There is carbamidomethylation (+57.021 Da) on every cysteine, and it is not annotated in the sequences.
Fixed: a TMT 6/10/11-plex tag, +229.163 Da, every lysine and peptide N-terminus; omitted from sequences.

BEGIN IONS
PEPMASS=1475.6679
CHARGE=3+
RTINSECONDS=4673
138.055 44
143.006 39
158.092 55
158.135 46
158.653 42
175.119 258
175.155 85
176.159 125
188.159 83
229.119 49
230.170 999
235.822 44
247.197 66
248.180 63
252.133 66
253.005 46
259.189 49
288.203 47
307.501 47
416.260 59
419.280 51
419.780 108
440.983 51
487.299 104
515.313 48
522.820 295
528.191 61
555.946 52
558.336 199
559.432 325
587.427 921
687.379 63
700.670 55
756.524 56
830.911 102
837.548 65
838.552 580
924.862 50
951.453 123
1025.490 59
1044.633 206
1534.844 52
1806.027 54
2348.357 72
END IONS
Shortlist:
* KPAT(ph)PAEDDEDDDIDLFGS(ph)DNEEEDKEAAQLR: 90%
Modified residues: phosphorylation on T4 and phosphorylation on S19
Theoretical neutral mass: 4423.9714 Da
Precursor mass error: +2.4 ppm
Matched intensity: 75%
Bonds covered: 9 of 31
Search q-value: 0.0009
Source protein: Elongation factor 1-delta (EEF1D, P29692)
Residues: 144-175
Protein's organism: Homo sapiens
Observed mass: 4423.982 Da
Order not shown by the fragments: P2-D20, N21-D25
Labelled peaks: [(158.092, "y1-NH3"), (175.119, "y1"), (229.119, "internal DI"), (230.170, "tag ion"), (288.203, "y2"), (416.260, "y3"), (419.780, "b4-H3PO4 2+"), (487.299, "y4"), (522.820, "y7 2+"), (528.191, "internal PAEDD"), (558.336, "y5"), (559.432, "a1"), (587.427, "b1"), (687.379, "y6"), (830.911, "y12 2+"), (838.552, "b4-H3PO4"), (951.453, "y15-H3PO4 2+"), (1044.633, "y7")]

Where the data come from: Taxonomy: Homo sapiens. Digestion enzyme: trypsin. The experiment used Q Exactive as its mass spectrometer.